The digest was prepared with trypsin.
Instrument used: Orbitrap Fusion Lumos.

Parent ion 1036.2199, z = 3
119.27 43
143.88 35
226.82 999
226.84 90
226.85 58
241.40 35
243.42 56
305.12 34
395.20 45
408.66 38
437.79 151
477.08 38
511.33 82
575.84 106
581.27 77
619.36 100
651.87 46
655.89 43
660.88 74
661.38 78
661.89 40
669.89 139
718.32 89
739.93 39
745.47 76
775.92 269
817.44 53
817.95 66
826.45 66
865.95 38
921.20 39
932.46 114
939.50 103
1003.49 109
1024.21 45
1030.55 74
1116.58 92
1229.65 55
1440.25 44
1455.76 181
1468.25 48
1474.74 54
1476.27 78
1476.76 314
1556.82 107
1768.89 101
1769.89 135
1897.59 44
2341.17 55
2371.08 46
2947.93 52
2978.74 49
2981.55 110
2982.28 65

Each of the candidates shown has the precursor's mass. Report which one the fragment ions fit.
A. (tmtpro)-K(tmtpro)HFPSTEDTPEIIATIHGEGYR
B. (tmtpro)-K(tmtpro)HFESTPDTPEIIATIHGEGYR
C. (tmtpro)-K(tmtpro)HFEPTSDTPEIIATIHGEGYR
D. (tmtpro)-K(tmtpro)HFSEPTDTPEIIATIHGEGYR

Option: B; peptide: (tmtpro)-K(tmtpro)HFESTPDTPEIIATIHGEGYR. A count of matched b and y ions gives 14 for A, 18 for B, 15 for C and 15 for D.

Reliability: confident
Assignments:
ion	m/z
y3	395.20
y5	581.27
y6	718.32
y8	932.46
y9	1003.49
y10	1116.58
y11	1229.65
y13	1455.76
y14	1556.82
y16	1768.89
b2++	437.79
b3++	511.33
b4++	575.84
b5++	619.36
b6++	669.89
b8++	775.92
b9++	826.45
b11++	939.50
b6-H2O++	660.88
b6-NH3++	661.38
b9-H2O++	817.44
b9-NH3++	817.95
parent-NH3+++	1030.55
y16 M+1	1769.89